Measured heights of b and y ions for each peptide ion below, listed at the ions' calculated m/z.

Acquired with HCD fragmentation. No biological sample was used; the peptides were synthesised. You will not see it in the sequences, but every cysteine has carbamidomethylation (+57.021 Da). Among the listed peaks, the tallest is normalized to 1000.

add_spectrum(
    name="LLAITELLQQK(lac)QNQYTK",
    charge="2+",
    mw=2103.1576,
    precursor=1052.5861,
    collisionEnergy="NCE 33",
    mz=np.array([147.113,227.175,248.160,298.213,411.224,539.282,641.387,653.325,754.471,781.384,981.500,1109.559,1237.617,1350.701,1463.785,1693.875,1806.960]),
    RelativeIntensity=np.array([628,927,245,1000,224,149,450,360,320,311,575,421,547,555,281,321,145]),
    annotation=["y1","b2","y2","b3","y3","y4","b6","y5","b7","y6","y7","y8","y9","y10","y11","y13","y14"]
)

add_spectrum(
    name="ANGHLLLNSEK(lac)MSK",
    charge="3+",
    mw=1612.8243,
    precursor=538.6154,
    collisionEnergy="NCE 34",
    mz=np.array([147.113,186.087,234.145,365.185,380.168,417.235,493.252,565.301,606.336,694.344,719.420,781.376,833.463,895.419,1049.537,1234.671]),
    RelativeIntensity=np.array([771,97,602,499,274,52,529,861,1000,299,319,645,109,484,66,46]),
    annotation=["y1","b2","y2","y3","b4","b8(2+)","b5","y4","b6","y5","b7","y6","b8","y7","b10","y10"]
)

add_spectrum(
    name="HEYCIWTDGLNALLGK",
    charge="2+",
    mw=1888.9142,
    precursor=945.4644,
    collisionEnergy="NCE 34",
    mz=np.array([147.113,204.134,267.109,317.218,430.172,590.203,703.287,730.817,785.488,889.366,1001.563,1105.441,1162.462,1187.642,1275.546,1460.626,1623.820]),
    RelativeIntensity=np.array([347,666,1000,487,397,339,584,304,218,243,260,356,350,392,157,203,189]),
    annotation=["y1","y2","b2","y3","b3","b4","b5","b12(2+)","y8","b6","y10","b8","b9","y11","b10","b12","y14"]
)

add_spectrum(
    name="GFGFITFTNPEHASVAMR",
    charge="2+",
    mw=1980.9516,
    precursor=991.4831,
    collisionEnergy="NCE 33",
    mz=np.array([175.119,205.097,262.119,306.159,377.197,409.187,476.265,499.248,556.269,563.297,623.319,634.334,680.327,730.851,771.393,787.393,900.436,997.488,1111.531,1212.579,1359.647,1460.695,1573.779]),
    RelativeIntensity=np.array([188,249,487,67,144,227,67,145,75,177,61,205,45,87,329,89,55,1000,437,609,449,725,139]),
    annotation=["y1","b2","b3","y2","y3","b4","y4","y9(2+)","y10(2+)","y5","b6","y6","y12(2+)","y13(2+)","y7","y14(2+)","y8","y9","y10","y11","y12","y13","y14"]
)